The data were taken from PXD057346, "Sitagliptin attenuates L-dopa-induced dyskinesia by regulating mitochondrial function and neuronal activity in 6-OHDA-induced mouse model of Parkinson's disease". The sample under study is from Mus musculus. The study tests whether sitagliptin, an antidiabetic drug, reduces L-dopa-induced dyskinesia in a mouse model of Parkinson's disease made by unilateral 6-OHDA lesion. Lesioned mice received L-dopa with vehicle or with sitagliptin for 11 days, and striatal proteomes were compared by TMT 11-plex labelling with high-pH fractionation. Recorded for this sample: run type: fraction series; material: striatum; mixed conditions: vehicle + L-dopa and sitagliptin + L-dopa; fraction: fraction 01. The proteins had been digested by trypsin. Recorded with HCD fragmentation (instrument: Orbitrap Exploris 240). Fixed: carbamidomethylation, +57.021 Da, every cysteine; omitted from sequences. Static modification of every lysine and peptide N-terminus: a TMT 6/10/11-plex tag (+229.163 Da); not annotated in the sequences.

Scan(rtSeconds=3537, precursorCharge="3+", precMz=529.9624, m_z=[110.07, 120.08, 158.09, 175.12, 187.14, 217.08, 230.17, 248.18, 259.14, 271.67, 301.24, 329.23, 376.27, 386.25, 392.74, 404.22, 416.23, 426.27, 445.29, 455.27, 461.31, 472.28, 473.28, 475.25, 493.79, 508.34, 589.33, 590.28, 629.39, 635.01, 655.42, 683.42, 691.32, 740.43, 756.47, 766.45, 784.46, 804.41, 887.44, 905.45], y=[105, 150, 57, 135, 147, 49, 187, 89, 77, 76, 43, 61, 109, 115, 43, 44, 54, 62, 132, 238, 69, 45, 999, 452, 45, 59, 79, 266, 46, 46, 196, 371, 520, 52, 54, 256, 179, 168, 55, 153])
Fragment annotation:
| m/z | ion |
|---|---|
| 175.12 | y1 +R |
| 404.22 | y3 +QT |
| 475.25 | y4 +A |
| 590.28 | y5 +D |
| 691.32 | y6 +T |
| 804.41 | y7 +L |
| 905.45 | y8 +T |
| 329.23 | b1 +V |
| 386.25 | b2 +G |
| 473.28 | b3 +S |
| 683.42 | b5 +PL |
| 784.46 | b6 +T |
| 158.09 | y1-NH3 |
| 259.14 | y2-NH3 |
| 887.44 | y8-H2O |
| 455.27 | b3-H2O |
| 766.45 | b6-H2O |
| 301.24 | a1 |
| 445.29 | a3 |
| 655.42 | a5 |
| 756.47 | a6 |
| 217.08 | internal-TD |
| 230.17 | intact tag |
Rank 1: VGSPLTLTDAQTR [99%]
Mods: only the fixed ones
Chemical formula: C65[13C]4H119N18[15N]O23
Monoisotopic mass: 1586.8831 Da
Precursor mass error: -11.1 ppm
Matched intensity: 79%
Backbone bonds with an ion: 10 of 12
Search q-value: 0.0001
Protein: Plakophilin-4 (Pkp4, Q68FH0)
Precursor neutral mass: 1586.865 Da
Order taken from the database: P4-L5, Q11-T12